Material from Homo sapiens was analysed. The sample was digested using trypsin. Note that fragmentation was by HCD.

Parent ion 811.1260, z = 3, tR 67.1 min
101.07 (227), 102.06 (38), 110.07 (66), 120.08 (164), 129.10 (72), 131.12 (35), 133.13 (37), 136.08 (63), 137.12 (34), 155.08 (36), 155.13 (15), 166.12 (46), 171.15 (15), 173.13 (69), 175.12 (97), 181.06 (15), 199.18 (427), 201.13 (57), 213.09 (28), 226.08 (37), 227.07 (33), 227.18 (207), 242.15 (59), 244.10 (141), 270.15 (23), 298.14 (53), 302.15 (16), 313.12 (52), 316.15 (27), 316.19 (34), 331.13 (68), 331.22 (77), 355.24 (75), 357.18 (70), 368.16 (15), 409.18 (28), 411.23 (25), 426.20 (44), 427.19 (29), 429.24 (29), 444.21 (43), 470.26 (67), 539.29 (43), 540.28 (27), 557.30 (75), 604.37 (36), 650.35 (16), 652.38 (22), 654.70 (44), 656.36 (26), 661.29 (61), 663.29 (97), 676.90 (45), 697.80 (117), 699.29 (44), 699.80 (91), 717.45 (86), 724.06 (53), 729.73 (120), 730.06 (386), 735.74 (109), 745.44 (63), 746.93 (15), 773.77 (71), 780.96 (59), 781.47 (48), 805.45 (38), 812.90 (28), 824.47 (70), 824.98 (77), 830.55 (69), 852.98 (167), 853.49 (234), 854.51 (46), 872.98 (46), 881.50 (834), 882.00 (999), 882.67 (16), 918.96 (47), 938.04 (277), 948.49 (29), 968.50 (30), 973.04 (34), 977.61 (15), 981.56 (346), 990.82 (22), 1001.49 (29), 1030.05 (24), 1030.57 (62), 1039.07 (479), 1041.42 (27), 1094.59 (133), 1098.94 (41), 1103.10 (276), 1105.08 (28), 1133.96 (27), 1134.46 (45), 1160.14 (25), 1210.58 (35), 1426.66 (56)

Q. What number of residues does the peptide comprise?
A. 23 amino acid residues.

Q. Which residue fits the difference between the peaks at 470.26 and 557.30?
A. A residue mass of 87.03, that of serine (S), matches the observed gap of 87.04.

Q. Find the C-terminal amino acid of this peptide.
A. Arginine [R].

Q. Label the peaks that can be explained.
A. y17++ isotope = 882.00; y17++ = 881.50; y20++ = 1039.07; a2 = 199.18; y19++ = 981.56; y18++ = 938.04; y21++ = 1103.10; y16++ isotope = 853.49; imm. Q = 101.07; b2 = 227.18; y16++ = 852.98; internal QD = 244.10; y21-NH3++ = 1094.59; y21+++ = 735.74; y1 = 175.12; y2 = 331.22; y15++ isotope = 824.98; b5 = 557.30; b3 = 355.24; internal LQD = 357.18; y15++ = 824.47; internal SL-CO = 173.13; internal QDS = 331.13; b4 = 470.26; imm. H = 110.07; y13++ = 745.44; internal LQ = 242.15; y14++ = 780.96; internal SL = 201.13; internal APE = 298.14; internal QDS-H2O = 313.12; y2++ = 166.12; y17-NH3++ = 872.98; y12++ = 676.90; internal LQDS = 444.21; b5-H2O = 539.29; precursor-NH3+++ = 805.45; imm. E = 102.06; y19-NH3++ = 973.04; b11++ = 540.28; internal DSL = 316.15; internal IAPE = 411.23; b6-H2O = 652.38

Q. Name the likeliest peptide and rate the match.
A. LLQDSLGGSAHSILIANIAPERR
Probability: 99%